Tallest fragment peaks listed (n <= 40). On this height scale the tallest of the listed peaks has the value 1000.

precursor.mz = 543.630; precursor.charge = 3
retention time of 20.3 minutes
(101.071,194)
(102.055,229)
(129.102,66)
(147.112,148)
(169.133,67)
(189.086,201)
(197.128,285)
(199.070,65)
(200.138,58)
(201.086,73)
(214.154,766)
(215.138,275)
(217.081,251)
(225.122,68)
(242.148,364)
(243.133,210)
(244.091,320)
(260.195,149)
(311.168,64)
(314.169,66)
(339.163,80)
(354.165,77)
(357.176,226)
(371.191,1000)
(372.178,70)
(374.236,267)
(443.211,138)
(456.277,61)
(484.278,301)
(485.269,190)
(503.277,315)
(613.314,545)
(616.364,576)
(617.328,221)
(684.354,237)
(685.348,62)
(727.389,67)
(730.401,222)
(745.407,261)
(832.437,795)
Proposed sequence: (+57.02)-AIEIEALSEIENLK, probability 0.75; alternatively other, probability 0.25
Observed mass: 1627.868 Da
Assigned peaks:
(101.071,194) [a1+]
(102.055,229) [E immonium]
(129.102,66) [y1-H2O+]
(147.112,148) [y1+]
(169.133,67) [unknown]
(189.086,201) [internal-SE-CO]
(197.128,285) [unknown]
(199.070,65) [internal-SE-H2O]
(200.138,58) [unknown]
(201.086,73) [internal-EA]
(214.154,766) [a2+]
(215.138,275) [internal-IE-CO]
(217.081,251) [internal-SE]
(225.122,68) [internal-IE-H2O]
(242.148,364) [b2+]
(243.133,210) [internal-IE]
(244.091,320) [internal-EN]
(260.195,149) [y2+]
(311.168,64) [unknown]
(314.169,66) [internal-IEA]
(339.163,80) [internal-IEN-H2O]
(354.165,77) [unknown]
(357.176,226) [internal-IEN]
(371.191,1000) [b3+]
(372.178,70) [unknown]
(374.236,267) [y3+]
(443.211,138) [internal-EIEA]
(456.277,61) [a4+]
(484.278,301) [b4+]
(485.269,190) [y4-H2O+]
(503.277,315) [y4+]
(613.314,545) [b5+]
(616.364,576) [y5+]
(617.328,221) [unknown]
(684.354,237) [b6+]
(685.348,62) [unknown]
(727.389,67) [y6-H2O+]
(730.401,222) [unknown]
(745.407,261) [y6+]
(832.437,795) [y7+]

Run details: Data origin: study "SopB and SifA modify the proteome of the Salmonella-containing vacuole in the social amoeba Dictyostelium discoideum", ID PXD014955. Organisms in this study: Dictyostelium discoideum and Salmonella enterica subsp. enterica serovar Typhimurium str. 14028S. The study asks how the Salmonella Typhimurium effectors SopB and SifA remodel the Salmonella-containing vacuole in the amoeba Dictyostelium discoideum. Fractions enriched in the vacuoles were isolated from amoebae infected with wild-type, sopB or sifA bacteria and analysed by gel-fractionated shotgun proteomics. The sample: fraction: gel slice 3. Protease: trypsin. Acquisition: HCD on Q Exactive.